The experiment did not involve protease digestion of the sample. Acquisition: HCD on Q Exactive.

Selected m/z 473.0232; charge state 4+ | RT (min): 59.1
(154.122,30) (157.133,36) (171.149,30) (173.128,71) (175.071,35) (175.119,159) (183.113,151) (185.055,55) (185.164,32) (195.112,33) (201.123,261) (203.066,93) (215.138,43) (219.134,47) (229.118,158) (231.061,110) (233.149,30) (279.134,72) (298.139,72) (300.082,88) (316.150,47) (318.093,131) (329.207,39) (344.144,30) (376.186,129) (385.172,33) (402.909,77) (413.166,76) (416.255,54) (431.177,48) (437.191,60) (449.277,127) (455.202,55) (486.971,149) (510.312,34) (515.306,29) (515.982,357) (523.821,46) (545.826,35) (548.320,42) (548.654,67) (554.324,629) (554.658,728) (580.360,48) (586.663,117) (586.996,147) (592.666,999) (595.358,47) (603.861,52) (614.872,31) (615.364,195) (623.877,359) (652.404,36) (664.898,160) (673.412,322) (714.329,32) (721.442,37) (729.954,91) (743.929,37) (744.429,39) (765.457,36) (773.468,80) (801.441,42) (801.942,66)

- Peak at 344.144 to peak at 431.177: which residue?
  They sit 87.033 apart, and that matches serine (S) (residue mass 87.032).

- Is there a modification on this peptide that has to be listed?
  No, nothing to report.

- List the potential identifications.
  LDDSLVSIFGNRRLKR - 99%

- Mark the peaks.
  592.666 = y(15)+++ | 554.658 = y(14)+++ 13C | 554.324 = y(14)+++ | 623.877 = y(10)++ | 515.982 = y(13)+++ | 673.412 = y(11)++ | 201.123 = a(2) | 615.364 = y(10)-NH3++ | 664.898 = y(11)-NH3++ | 175.119 = y(1) | 229.118 = b(2) | 486.971 = y(12)+++ | 318.093 = internal DDS | 449.277 = y(11)+++ | 231.061 = internal DD | 203.066 = internal DS | 729.954 = y(12)++ | 300.082 = internal DDS-H2O | 773.468 = y(13)++ | 413.166 = b(4)-H2O | 185.055 = internal DS-H2O | 416.255 = y(10)+++ | 431.177 = b(4) | 580.360 = y(9)++ | 316.150 = a(3) | 523.821 = y(8)++ | 721.442 = y(12)-NH3++ | 175.071 = internal DS-CO | 614.872 = y(10)-H2O++ | 344.144 = b(3) | 515.306 = y(8)-NH3++

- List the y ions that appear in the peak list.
  y1, y8, y9, y10, y11, y12, y13, y14 and y15.

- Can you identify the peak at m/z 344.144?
  mz=344.144; ion=b(3); description=the first 3 residues (LDD), charge 1+